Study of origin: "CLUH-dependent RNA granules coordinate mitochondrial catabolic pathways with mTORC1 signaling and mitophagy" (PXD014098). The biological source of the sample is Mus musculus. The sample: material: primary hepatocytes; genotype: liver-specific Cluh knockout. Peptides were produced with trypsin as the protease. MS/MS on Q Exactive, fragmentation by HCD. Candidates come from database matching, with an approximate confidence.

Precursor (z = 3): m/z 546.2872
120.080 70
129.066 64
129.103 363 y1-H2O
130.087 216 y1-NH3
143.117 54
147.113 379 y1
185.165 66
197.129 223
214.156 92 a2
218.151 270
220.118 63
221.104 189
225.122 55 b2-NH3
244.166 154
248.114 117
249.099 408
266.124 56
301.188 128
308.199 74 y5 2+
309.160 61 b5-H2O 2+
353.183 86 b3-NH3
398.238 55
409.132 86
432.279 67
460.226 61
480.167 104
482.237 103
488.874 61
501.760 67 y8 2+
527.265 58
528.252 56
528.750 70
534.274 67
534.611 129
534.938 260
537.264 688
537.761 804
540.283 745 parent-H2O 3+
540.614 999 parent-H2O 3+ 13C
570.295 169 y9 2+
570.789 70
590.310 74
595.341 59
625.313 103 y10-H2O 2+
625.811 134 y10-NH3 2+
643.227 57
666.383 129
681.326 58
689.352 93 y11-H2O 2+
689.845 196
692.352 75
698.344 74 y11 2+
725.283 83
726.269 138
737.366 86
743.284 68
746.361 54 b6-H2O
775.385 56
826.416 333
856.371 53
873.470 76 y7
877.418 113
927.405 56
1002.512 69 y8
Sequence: QLQQHEEELRAQK (99%)
PTMs: none
Chemical formula: C68H113N23O24
Calculated monoisotopic mass: 1635.8329 Da
Precursor mass error: +4.2 ppm
Share of listed intensity explained: 39%
Bonds covered: 6 of 12
Protein: Small ribosomal subunit protein mS31 (Mrps31, Q61733)
Organism: Mus musculus
Residues whose order the peaks leave open: Q1-L2, L9-Q12